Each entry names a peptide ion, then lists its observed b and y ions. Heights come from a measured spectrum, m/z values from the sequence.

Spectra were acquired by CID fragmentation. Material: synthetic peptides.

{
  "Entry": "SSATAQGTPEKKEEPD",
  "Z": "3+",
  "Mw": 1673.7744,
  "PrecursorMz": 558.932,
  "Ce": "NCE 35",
  "mass": [175.071,231.098,246.108,347.156,373.190,418.193,486.238,529.759,536.761,565.272,629.302,658.328,664.820,704.321,715.344,722.849,745.373,750.862,771.376,794.378],
  "y": [40,40,10,30,30,30,120,30,140,10,180,10,340,20,559,20,70,999,20,50],
  "ion": ["b(2)","y(2)","b(3)","b(4)","y(6)(2+)","b(5)","y(8)(2+)","b(11)(2+)","y(9)(2+)","y(10)(2+)","y(11)(2+)","b(13)(2+)","y(12)(2+)","b(8)","y(13)(2+)","b(14)(2+)","y(6)","y(14)(2+)","b(15)(2+)","y(15)(2+)"]
}

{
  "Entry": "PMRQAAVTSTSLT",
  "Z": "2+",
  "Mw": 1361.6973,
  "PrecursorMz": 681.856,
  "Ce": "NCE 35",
  "mass": [233.150,320.182,377.705,385.202,421.229,428.229,471.745,508.261,513.260,522.269,565.785,584.297,609.309,622.327,633.330,655.334,708.377,754.403,779.415,850.452,855.451,942.483,978.510,1043.530,1130.562,1134.611,1243.646],
  "y": [25,25,12,87,37,62,262,125,237,87,450,150,337,986,62,325,87,999,37,12,437,187,25,200,175,37,25],
  "ion": ["y(2)","y(3)","b(7)(2+)","b(3)","y(4)","b(8)(2+)","b(9)(2+)","y(5)","b(4)","b(10)(2+)","b(11)(2+)","b(5)","y(6)","b(12)(2+)","y(12)(2+)","b(6)","y(7)","b(7)","y(8)","y(9)","b(8)","b(9)","y(10)","b(10)","b(11)","y(11)","b(12)"]
}

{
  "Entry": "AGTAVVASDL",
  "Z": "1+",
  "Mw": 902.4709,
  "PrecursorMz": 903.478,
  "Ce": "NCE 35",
  "mass": [301.151,334.161,400.219,405.198,499.287,504.266,570.325,603.335,657.357,674.372,772.384,775.420],
  "y": [10,20,150,10,350,220,350,60,270,30,999,20],
  "ion": ["b(4)","y(3)","b(5)","y(4)","b(6)","y(5)","b(7)","y(6)","b(8)","y(7)","b(9)","y(8)"]
}

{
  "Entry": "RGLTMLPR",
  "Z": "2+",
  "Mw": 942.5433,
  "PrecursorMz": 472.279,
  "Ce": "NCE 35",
  "mass": [175.119,214.130,272.172,280.155,327.214,336.697,365.718,385.256,428.262,516.296,559.302,617.344,672.386,730.428,769.439,787.449],
  "y": [170,20,140,20,30,20,30,50,80,60,190,120,999,120,160,549],
  "ion": ["y(1)","b(2)","y(2)","b(5)(2+)","b(3)","b(6)(2+)","y(6)(2+)","y(3)","b(4)","y(4)","b(5)","y(5)","b(6)","y(6)","b(7)","y(7)"]
}

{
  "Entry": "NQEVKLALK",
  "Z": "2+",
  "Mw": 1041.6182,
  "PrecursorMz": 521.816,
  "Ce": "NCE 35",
  "mass": [243.109,260.197,331.234,372.151,392.222,444.318,448.764,464.795,471.220,572.413,671.481,712.399,783.436,800.524,896.520],
  "y": [302,93,139,256,70,279,70,232,139,279,441,93,209,999,302],
  "ion": ["b(2)","y(2)","y(3)","b(3)","b(7)(2+)","y(4)","b(8)(2+)","y(8)(2+)","b(4)","y(5)","y(6)","b(6)","b(7)","y(7)","b(8)"]
}

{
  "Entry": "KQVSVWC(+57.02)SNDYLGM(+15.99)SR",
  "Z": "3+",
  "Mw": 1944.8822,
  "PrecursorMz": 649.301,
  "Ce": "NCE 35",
  "mass": [262.151,290.150,356.229,364.708,371.681,409.186,429.195,443.261,444.723,466.208,486.216,488.239,529.732,542.330,545.261,579.292,602.774,609.748,684.306,702.787,728.409,740.848,742.355,752.321,769.359,795.837,842.877,845.372,857.382,886.393,888.440,909.401,971.425,975.472,1058.457,1089.515,1204.542,1367.605],
  "y": [80,30,80,20,60,70,20,50,80,999,40,10,80,330,80,639,260,170,340,380,180,619,380,30,70,110,90,50,140,50,80,30,60,20,90,30,20,30],
  "ion": ["y(2)","y(5)(2+)","b(3)","b(6)(2+)","y(6)(2+)","y(3)","y(7)(2+)","b(4)","b(7)(2+)","y(4)","y(8)(2+)","b(8)(2+)","y(9)(2+)","b(5)","b(9)(2+)","y(5)","b(10)(2+)","y(10)(2+)","b(11)(2+)","y(11)(2+)","b(6)","b(12)(2+)","y(6)","y(12)(2+)","b(13)(2+)","y(13)(2+)","b(14)(2+)","y(14)(2+)","y(7)","b(15)(2+)","b(7)","y(15)(2+)","y(8)","b(8)","y(9)","b(9)","b(10)","b(11)"]
}